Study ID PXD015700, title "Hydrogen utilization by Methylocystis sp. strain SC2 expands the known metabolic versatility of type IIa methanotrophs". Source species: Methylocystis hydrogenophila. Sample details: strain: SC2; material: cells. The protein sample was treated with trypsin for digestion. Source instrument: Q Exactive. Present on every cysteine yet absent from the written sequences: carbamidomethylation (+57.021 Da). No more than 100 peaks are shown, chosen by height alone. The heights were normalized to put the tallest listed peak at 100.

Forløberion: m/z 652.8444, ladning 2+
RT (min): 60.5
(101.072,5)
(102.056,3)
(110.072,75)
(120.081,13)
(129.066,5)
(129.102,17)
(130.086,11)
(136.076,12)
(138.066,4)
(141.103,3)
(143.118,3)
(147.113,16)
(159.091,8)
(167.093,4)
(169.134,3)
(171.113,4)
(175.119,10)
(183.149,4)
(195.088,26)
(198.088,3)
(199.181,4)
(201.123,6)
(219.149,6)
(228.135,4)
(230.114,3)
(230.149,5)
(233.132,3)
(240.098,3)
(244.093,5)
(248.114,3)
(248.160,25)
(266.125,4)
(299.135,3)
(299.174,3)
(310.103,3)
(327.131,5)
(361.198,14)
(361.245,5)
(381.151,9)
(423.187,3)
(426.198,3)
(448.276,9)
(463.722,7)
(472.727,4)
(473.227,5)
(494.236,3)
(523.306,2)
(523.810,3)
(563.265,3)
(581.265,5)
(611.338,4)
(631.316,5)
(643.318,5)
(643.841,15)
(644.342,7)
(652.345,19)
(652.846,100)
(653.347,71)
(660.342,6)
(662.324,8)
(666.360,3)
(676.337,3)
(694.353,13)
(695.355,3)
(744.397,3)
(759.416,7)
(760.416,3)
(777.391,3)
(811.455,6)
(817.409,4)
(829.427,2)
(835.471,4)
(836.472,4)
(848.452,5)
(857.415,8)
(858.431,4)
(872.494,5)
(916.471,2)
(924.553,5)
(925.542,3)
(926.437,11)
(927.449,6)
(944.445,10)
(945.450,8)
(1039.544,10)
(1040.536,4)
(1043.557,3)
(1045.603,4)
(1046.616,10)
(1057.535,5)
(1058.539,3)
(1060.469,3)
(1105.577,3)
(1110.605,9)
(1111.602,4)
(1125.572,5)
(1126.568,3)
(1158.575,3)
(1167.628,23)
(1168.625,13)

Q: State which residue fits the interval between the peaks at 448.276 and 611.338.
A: The gap equals 163.062 and corresponds to tyrosine (Y), which has a residue mass of 163.063.

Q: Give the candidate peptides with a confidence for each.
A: HGADLSLYSLTK, 99%

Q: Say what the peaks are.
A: internal GA-CO = 101.07; Imm-H = 110.07; internal GA = 129.07; y1-H2O = 129.10; y1-NH3 = 130.09; Imm-Y = 136.08; y1 = 147.11; a2 = 167.09; b2 = 195.09; internal LS = 201.12; y2-H2O = 230.15; internal GAD = 244.09; b3-H2O = 248.11; y2 = 248.16; b3 = 266.13; y3 = 361.25; b4 = 381.15; y4 = 448.28; b9-H2O^2+ = 463.72; b9^2+ = 472.73; b9^2+ iso1 = 473.23; b5 = 494.24; b6 = 581.27; y5 = 611.34; precursor-H2O^2+ = 643.84; precursor-H2O^2+ iso1 = 644.34; precursor^2+ = 652.85; precursor^2+ iso1 = 653.35; a7 = 666.36; b7-H2O = 676.34; b7 = 694.35; b7 iso1 = 695.36; y7 = 811.46; b8 = 857.42; b9-H2O = 926.44; b9 = 944.45; b9 iso1 = 945.45; b10 = 1057.54; b10 iso1 = 1058.54; y10 = 1110.61; y10 iso1 = 1111.60; b11 = 1158.58; y11 = 1167.63; y11 iso1 = 1168.63